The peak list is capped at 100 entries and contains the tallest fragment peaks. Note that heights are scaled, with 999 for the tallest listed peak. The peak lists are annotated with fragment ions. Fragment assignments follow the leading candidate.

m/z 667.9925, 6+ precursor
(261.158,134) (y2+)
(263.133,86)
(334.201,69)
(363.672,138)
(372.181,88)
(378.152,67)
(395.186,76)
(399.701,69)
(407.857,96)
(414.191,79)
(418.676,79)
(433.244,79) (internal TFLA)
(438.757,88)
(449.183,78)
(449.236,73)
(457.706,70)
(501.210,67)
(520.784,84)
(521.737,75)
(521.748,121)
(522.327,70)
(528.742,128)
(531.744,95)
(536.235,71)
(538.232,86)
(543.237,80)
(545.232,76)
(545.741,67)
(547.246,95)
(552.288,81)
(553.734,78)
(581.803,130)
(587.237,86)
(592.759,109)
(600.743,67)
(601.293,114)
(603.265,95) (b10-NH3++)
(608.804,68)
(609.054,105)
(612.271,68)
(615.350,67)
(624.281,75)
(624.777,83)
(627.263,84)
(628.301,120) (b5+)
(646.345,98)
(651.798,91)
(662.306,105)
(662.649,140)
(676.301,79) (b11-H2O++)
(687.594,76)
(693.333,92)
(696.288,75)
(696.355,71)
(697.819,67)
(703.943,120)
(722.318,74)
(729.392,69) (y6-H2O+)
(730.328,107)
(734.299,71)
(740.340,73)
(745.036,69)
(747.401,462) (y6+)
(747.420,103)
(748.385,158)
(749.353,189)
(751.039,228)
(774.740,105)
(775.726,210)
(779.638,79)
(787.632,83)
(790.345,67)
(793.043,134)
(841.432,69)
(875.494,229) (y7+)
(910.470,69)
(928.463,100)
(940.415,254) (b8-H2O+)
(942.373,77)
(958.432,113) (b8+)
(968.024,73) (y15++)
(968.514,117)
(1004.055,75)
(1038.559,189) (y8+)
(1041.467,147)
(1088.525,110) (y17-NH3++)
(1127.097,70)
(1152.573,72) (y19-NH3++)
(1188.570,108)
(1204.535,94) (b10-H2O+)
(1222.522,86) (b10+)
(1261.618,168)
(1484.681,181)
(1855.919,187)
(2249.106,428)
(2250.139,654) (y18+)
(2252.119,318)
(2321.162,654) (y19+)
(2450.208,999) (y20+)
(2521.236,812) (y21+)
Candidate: YVDLHNESYTFLAEAGEEHDRFEIVYKPELFNK
Assignment confidence: 0.90
Chemical formula: C184H264N44O57 | Calculated monoisotopic mass: 4001.9112 Da | Error: +0.0 ppm | Share of listed intensity explained: 39% | Bond coverage: 12 of 32 | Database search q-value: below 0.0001 | Protein match: T9SS C-terminal target domain-containing protein (D1632_04965, A0A3M7LFJ5) | Location: 695-727 | Precursor neutral mass: 4001.911 Da

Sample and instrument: organism=Chryseobacterium nematophagum. Conditions of this sample: material: culture supernatant (secreted proteins); genotype: wild type; time: overnight culture; extract: TCA precipitation. enzyme=trypsin. Instrument = timsTOF HT.